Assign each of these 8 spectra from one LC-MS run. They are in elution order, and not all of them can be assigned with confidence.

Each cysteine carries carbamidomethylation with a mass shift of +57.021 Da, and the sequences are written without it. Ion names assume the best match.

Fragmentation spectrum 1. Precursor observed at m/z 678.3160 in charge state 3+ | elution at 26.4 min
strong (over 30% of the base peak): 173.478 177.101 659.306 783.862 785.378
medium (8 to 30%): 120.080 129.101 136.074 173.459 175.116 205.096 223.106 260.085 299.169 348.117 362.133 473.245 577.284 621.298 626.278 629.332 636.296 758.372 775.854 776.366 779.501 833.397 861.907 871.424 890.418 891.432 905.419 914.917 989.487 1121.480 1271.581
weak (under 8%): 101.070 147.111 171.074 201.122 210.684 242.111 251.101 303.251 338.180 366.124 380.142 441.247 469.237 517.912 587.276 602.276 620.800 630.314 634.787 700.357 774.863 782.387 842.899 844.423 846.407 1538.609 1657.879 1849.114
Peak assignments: 175.116 [y1 +R]; 473.245 [y4 +P(+15.99)GQ]; 629.332 [y6 +GV]; 844.423 [y9 +GSA]; 1271.581 [y13]; 636.296 [y13++]; 700.357 [y14++ +K]; 785.378 [y16++ +P(+15.99)G]; 842.899 [y17++ +D]; 914.917 [y19++ +SG]; 659.306 [y20+++ +F]; 205.096 [b2 +GF]; 776.366 [y16-H2O++]; 177.101 [a2]; 260.085 [internal-SGD]; 299.169 [internal-P(+15.99)GK]; 469.237 [internal-P(+15.99)GKP(+15.99)G]; 101.070 [imm Q]; 120.080 [imm F]
Likeliest peptide: GFSGDP(+15.99)GKP(+15.99)GEQGSAGVP(+15.99)GQR - 0.75

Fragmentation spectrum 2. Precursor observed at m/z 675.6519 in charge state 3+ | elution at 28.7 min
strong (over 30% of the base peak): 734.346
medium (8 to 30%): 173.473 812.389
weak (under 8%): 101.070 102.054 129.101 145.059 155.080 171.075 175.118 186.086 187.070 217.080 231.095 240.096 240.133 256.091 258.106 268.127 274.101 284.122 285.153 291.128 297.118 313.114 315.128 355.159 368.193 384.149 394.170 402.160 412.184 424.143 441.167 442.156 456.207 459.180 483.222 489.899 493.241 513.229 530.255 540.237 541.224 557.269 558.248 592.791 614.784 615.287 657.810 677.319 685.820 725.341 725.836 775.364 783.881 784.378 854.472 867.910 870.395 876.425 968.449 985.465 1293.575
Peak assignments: 175.118 [y1 +R]; 493.241 [y10++]; 557.269 [y12++ +GA]; 592.791 [y13++ +A]; 685.820 [y15++ +GE]; 734.346 [y16++ +P]; 783.881 [y17++ +V]; 812.389 [y18++ +G]; 876.425 [y19++ +Q]; 145.059 [b2 +SG]; 274.101 [b3 +E]; 402.160 [b4 +Q]; 459.180 [b5 +G]; 558.248 [b6 +V]; 968.449 [y10-NH3]; 725.341 [y16-H2O++]; 725.836 [y16-NH3++]; 775.364 [y17-NH3++]; 867.910 [y19-NH3++]; 256.091 [b3-H2O]; 384.149 [b4-H2O]; 441.167 [b5-H2O]; 442.156 [b5-NH3]; 540.237 [b6-H2O]; 541.224 [b6-NH3]; 530.255 [a6]; 155.080 [internal-PG]; 171.075 [internal-P(+15.99)G]; 186.086 [internal-QG]; 187.070 [internal-GE]; 240.096 [internal-EQ-H2O]; 258.106 [internal-EQ]; 268.127 [internal-P(+15.99)GP]; 284.122 [internal-PGE]; 285.153 [internal-QGV]; 297.118 [internal-GEQ-H2O]; 315.128 [internal-GEQ]; 355.159 [internal-PGEA]; 101.070 [imm Q]; 102.054 [imm E]; 784.378 [y17++ isotope]
Likeliest peptide: SGEQGVPGEAGAP(+15.99)GPAGSRGDR - 0.35

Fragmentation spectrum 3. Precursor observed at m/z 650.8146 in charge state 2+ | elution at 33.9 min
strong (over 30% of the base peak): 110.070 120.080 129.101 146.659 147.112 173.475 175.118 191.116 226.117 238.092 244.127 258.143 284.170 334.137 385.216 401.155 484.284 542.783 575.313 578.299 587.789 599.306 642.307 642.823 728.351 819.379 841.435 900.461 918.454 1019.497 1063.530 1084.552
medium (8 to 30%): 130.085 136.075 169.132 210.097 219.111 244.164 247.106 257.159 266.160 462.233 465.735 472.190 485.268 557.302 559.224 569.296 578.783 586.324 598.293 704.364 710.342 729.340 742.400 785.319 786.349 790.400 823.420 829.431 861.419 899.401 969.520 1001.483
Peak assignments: 147.112 [y1 +K]; 742.400 [y6]; 829.431 [y7 +S]; 900.461 [y8 +A]; 1063.530 [y9 +Y]; 238.092 [b2 +(+43.01)-GH]; 401.155 [b3 +Y]; 472.190 [b4 +A]; 559.224 [b5 +S]; 785.319 [b7 +PE]; 129.101 [y1-H2O]; 130.085 [y1-NH3]; 257.159 [y2-H2O]; 258.143 [y2-NH3]; 385.216 [y3-H2O]; 210.097 [a2]; 642.307 [precursor-NH3++]; 110.070 [imm H]; 136.075 [imm Y]
Likeliest peptide: (+43.01)-GHYASPEIQQK - 0.85
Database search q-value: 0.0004

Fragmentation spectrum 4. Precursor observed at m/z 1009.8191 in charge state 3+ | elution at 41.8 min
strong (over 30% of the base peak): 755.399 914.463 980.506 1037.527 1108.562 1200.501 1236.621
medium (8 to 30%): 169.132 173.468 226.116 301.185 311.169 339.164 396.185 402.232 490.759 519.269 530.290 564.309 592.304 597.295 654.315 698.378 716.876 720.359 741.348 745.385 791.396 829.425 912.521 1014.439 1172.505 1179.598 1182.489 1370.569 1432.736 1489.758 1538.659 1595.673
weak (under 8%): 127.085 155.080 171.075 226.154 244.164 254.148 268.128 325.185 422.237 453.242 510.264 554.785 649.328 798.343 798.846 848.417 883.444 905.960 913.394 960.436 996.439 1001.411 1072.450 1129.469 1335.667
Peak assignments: 244.164 [y2 +PK]; 301.185 [y3 +G]; 402.232 [y4 +T]; 530.290 [y6 +GA]; 698.378 [y8 +PA]; 755.399 [y9 +G]; 980.506 [y11 +PQ]; 490.759 [y11++]; 1037.527 [y12 +G]; 519.269 [y12++]; 1108.562 [y13 +A]; 554.785 [y13++]; 1179.598 [y14 +A]; 1236.621 [y15 +G]; 1432.736 [y17 +PV]; 716.876 [y17++]; 1489.758 [y18 +G]; 745.385 [y18++]; 829.425 [y20++ +PA]; 914.463 [y22++ +P(+15.99)G]; 1001.411 [b11]; 1072.450 [b12 +A]; 1129.469 [b13 +G]; 1200.501 [b14 +A]; 1370.569 [b16 +P(+15.99)G]; 1538.659 [b18 +PA]; 1595.673 [b19 +G]; 798.343 [b19++]; 960.436 [b23++]; 226.154 [y2-H2O]; 510.264 [y12-H2O++]; 905.960 [y22-NH3++]; 1182.489 [b14-H2O]; 1172.505 [a14]; 127.085 [internal-GP-CO]; 155.080 [internal-GP]; 171.075 [internal-P(+15.99)G]; 226.116 [internal-PQ]; 254.148 [internal-GPV]; 268.128 [internal-P(+15.99)GP]; 311.169 [internal-GPVG]; 325.185 [internal-AGPV]; 339.164 [internal-AP(+15.99)GP]; 396.185 [internal-P(+15.99)GPAG]; 422.237 [internal-PAGPV]; 453.242 [internal-PVGAAG]; 798.846 [b19++ isotope]
Likeliest peptide: GETGDSGPKGDAGAP(+15.99)GPAGPVGAAGPQGPAGATGPK - 0.75

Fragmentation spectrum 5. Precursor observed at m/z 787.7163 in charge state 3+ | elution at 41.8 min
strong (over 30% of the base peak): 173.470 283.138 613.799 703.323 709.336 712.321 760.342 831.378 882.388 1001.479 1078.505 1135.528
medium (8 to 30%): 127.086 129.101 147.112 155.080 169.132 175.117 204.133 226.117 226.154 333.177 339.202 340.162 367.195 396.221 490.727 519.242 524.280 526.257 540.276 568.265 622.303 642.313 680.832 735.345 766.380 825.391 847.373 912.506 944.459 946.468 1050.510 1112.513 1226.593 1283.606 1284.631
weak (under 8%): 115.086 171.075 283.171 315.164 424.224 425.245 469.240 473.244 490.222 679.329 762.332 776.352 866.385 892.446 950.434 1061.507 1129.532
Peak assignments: 147.112 [y1 +K]; 204.133 [y2 +G]; 333.177 [y3 +E]; 519.242 [y5 +GE]; 703.323 [y7 +PS]; 760.342 [y8 +G]; 831.378 [y9 +A]; 944.459 [y10 +L]; 1001.479 [y11 +G]; 1129.532 [y12 +Q]; 1226.593 [y13 +P]; 613.799 [y13++]; 1283.606 [y14 +G]; 642.313 [y14++]; 825.391 [y18++]; 526.257 [b6]; 712.321 [b8 +GE]; 882.388 [b10 +P(+15.99)G]; 490.222 [b11++ +P]; 1078.505 [b12 +V]; 1135.528 [b13 +G]; 568.265 [b13++]; 680.832 [b15++ +PQ]; 709.336 [b16++ +G]; 129.101 [y1-H2O]; 315.164 [y3-H2O]; 1112.513 [y12-NH3]; 1050.510 [y23-H2O++]; 283.138 [b7-H2O++]; 127.086 [internal-GP-CO]; 155.080 [internal-GP]; 171.075 [internal-P(+15.99)G]; 226.117 [internal-PQ]; 226.154 [internal-PK]; 339.202 [internal-LAGP]; 367.195 [internal-P(+15.99)GPV]; 396.221 [internal-PQGL]; 524.280 [internal-PQGLAG]
Likeliest peptide: GDAGPKGEP(+15.99)GPVGPQGLAGPSGEEGK - 0.75

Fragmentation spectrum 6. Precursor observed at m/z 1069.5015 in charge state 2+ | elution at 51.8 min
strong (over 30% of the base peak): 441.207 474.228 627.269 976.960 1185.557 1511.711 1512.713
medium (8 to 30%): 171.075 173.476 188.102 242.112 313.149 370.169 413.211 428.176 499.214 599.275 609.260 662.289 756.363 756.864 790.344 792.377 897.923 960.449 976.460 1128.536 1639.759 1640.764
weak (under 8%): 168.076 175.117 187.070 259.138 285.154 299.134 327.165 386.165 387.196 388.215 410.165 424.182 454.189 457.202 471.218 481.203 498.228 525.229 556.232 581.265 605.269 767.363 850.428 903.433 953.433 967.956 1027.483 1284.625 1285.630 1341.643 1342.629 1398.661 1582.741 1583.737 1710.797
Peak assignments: 175.117 [y1 +R]; 474.228 [y4 +P(+15.99)GE]; 605.269 [y5 +M]; 662.289 [y6 +G]; 790.344 [y7 +Q]; 903.433 [y8 +L]; 960.449 [y9 +G]; 1128.536 [y11 +PA]; 1185.557 [y12 +G]; 1284.625 [y13 +V]; 1341.643 [y14 +G]; 1398.661 [y15 +G]; 1511.711 [y16 +P(+15.99)]; 756.363 [y16++]; 1582.741 [y17 +A]; 1639.759 [y18 +G]; 1710.797 [y19 +A]; 976.460 [y22++ +P(+15.99)GA]; 187.070 [b2 +GE]; 428.176 [b5 +P(+15.99)GA]; 499.214 [b6 +A]; 556.232 [b7 +G]; 627.269 [b8 +A]; 953.433 [b12]; 457.202 [y4-NH3]; 967.956 [y22-NH3++]; 410.165 [b5-H2O]; 481.203 [b6-H2O]; 609.260 [b8-H2O]; 471.218 [a6]; 599.275 [a8]; 171.075 [internal-P(+15.99)G]; 242.112 [internal-P(+15.99)GA]; 299.134 [internal-GAP(+15.99)G]; 313.149 [internal-P(+15.99)GAA]; 327.165 [internal-P(+15.99)GGV]; 370.169 [internal-P(+15.99)GAAG]; 441.207 [internal-P(+15.99)GAAGA]; 756.864 [y16++ isotope]; 976.960 [y22++ isotope]; 1285.630 [y13 isotope]; 1512.713 [y16 isotope]; 1640.764 [y18 isotope]
Likeliest peptide: GEP(+15.99)GAAGAP(+15.99)GGVGPAGLQGMP(+15.99)GER - 0.70

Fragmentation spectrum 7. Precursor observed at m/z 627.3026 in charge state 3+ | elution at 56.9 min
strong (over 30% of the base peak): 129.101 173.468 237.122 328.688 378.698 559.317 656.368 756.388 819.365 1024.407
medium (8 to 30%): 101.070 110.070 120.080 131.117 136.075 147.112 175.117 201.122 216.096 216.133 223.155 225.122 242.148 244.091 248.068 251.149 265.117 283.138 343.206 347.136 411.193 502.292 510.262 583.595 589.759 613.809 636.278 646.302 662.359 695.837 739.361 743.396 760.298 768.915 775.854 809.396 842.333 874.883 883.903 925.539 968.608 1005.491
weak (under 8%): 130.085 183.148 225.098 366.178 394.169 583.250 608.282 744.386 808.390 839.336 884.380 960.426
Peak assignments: 147.112 [y1 +K]; 502.292 [y5]; 559.317 [y6 +G]; 656.368 [y7 +P]; 328.688 [y7++]; 743.396 [y8 +S]; 808.390 [y15++]; 265.117 [b2 +TY]; 636.278 [b5 +FSH]; 1024.407 [b8 +W(+15.99)AD]; 129.101 [y1-H2O]; 130.085 [y1-NH3]; 613.809 [y12-H2O++]; 394.169 [b3-H2O]; 237.122 [a2]; 608.282 [a5]; 283.138 [internal-PGGA]; 411.193 [internal-PGGAQ]; 510.262 [internal-PGGAQV]; 101.070 [imm Q]; 110.070 [imm H]; 120.080 [imm F]; 136.075 [imm Y]
Likeliest peptide: TYFSHW(+15.99)ADLSPGGAQVK - 0.70

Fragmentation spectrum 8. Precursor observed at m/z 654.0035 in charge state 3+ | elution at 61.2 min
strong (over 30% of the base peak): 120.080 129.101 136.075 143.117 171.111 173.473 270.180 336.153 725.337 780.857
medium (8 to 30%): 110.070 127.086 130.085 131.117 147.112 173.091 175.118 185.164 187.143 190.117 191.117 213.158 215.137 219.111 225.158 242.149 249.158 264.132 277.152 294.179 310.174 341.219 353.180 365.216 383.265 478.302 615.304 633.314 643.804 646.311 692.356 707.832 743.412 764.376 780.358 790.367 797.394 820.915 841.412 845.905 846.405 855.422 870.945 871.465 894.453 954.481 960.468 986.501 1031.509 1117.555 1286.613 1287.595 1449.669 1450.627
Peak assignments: 147.112 [y1 +K]; 294.179 [y2 +F]; 365.216 [y3 +A]; 478.302 [y4 +L]; 743.412 [y6 +HQ]; 871.465 [y7 +Q]; 986.501 [y8 +N(+0.98)]; 615.304 [y10++ +NE]; 1286.613 [y11 +G]; 643.804 [y11++]; 1449.669 [y12 +Y]; 725.337 [y12++]; 845.905 [y14++ +LQ]; 171.111 [b2 +VA]; 270.180 [b3 +V]; 383.265 [b4 +L]; 129.101 [y1-H2O]; 130.085 [y1-NH3]; 277.152 [y2-NH3]; 780.358 [y13-H2O++]; 780.857 [y13-NH3++]; 143.117 [a2]; 185.164 [internal-VL-CO]; 191.117 [internal-AF-CO]; 213.158 [internal-VL]; 219.111 [internal-AF]; 242.149 [internal-LQ]; 341.219 [internal-VLQ]; 110.070 [imm H]; 120.080 [imm F]; 136.075 [imm Y]; 846.405 [y14++ isotope]
Likeliest peptide: VAVLQYGNEN(+0.98)QHQLAFK - 0.90
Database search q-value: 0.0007

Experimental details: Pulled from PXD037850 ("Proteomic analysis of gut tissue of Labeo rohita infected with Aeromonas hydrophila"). organism=Labeo rohita. The sample: material: intestine tissue; treatment: vehicle (PBS injection); time: 48 hours post infection. Peptides were produced with trypsin as the protease. Acquisition: HCD on Orbitrap Fusion.